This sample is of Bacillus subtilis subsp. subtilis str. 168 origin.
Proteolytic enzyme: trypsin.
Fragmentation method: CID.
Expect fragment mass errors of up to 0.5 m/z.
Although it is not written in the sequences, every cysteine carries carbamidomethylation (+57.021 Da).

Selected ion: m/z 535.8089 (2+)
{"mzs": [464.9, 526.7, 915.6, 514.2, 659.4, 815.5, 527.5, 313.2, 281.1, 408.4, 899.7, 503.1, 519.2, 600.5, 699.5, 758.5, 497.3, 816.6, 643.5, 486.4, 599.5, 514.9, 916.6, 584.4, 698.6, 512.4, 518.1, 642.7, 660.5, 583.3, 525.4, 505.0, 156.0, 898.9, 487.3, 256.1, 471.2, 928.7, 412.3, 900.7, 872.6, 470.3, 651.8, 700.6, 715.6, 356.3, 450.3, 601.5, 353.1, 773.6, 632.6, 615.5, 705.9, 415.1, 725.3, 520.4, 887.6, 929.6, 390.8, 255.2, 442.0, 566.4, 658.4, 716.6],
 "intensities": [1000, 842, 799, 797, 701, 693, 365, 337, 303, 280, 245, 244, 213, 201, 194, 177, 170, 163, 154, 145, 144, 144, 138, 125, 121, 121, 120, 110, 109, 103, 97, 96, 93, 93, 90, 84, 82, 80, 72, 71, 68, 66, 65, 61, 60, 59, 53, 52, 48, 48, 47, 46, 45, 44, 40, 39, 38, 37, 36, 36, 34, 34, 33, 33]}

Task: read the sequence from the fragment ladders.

The uncharged mass of the precursor at m/z 535.8089 (2+) is 1069.603 Da.

y series, C-terminal residue first, counted from water plus a proton (19.018):
y1 156.0: +137.0 = H
y2 255.2: +99.2 = V
y3 356.3: +101.1 = T
y4 512.4: +156.1 = R
y5 659.4: +147.0 = F
y6 758.5: +99.1 = V
y7 815.5: +57.0 = G
y8 928.7: +113.2 = L/I
Remaining mass between the last y ion and MH+: 141.9 = tentatively A + A

Here is the b series, read from the N-terminus and starting from a proton (1.007):
b2 256.1: +255.1 = possibly R + V (order not shown)
b3 313.2: +57.1 = G
b4 412.3: +99.1 = V
b6 715.6: +303.3 = possibly F + R, or M(+15.99) + R (order not shown)
b8 915.6: +200.0 = possibly A + E, or L/I + S, or T + V (order not shown)
Beyond the last b ion, up to the whole peptide (MH+, less water): 137.0 = H

So far the sequence reads {141.9}LGVFRTVH, with masses in place of the unread parts. Each L may be isoleucine.

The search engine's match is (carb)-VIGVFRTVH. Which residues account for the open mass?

(carb)-V weighs 142.074, for the gap of 141.9.
The whole peptide comes to 1069.603 Da, against 1069.603 measured.

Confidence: very likely
Peak labels: y1 (156.0); y2 (255.2); b2 (256.1); b3 (313.2); y3 (356.3); y7^2 (408.4); b4 (412.3); y8^2 (464.9); y4 (512.4); p-H2O^2 (526.7); y5 (659.4); y5 M+1 (660.5); b6 (715.6); b6 M+1 (716.6); y6 (758.5); y7 (815.5); a8 (887.6); b8 (915.6); b8 M+1 (916.6); y8 (928.7); y8 M+1 (929.6)